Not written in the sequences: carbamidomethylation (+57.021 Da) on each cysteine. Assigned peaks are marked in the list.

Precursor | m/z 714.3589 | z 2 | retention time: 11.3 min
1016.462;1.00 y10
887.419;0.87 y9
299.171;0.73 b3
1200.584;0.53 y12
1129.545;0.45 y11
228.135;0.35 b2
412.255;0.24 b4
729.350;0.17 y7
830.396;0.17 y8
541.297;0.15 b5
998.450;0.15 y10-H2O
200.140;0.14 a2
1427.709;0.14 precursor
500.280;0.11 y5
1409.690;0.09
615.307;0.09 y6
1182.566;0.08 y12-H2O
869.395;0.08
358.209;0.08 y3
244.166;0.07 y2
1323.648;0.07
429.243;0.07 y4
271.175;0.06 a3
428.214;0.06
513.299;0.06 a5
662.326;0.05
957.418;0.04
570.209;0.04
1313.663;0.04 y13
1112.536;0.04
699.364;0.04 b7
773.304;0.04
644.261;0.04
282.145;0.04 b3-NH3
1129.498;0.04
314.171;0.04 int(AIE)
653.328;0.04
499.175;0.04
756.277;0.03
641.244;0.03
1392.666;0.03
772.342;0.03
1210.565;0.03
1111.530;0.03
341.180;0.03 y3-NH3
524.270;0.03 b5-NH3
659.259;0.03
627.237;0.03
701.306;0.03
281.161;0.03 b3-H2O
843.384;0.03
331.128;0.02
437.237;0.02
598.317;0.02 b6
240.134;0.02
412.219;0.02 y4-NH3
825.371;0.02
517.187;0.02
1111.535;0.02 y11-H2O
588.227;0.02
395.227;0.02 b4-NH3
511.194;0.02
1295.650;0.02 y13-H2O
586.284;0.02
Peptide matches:
- NIAIEGTNDAANPK | 0.99
Modified residues: none
Theoretical neutral mass: 1426.7052 Da
Bond coverage: 12 of 13
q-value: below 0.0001
Neutral mass: 1426.703 Da
Order taken from the database: P13-K14

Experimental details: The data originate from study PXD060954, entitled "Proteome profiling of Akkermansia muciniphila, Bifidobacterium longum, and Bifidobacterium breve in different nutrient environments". Species of origin: Akkermansia muciniphila ATCC BAA-835. Sample details: strain: ATCC BAA-835; treatment: monoculture; medium: BHI base medium; material: cell pellet; time: 24 h. Proteolytic enzyme: trypsin. Run on timsTOF Pro.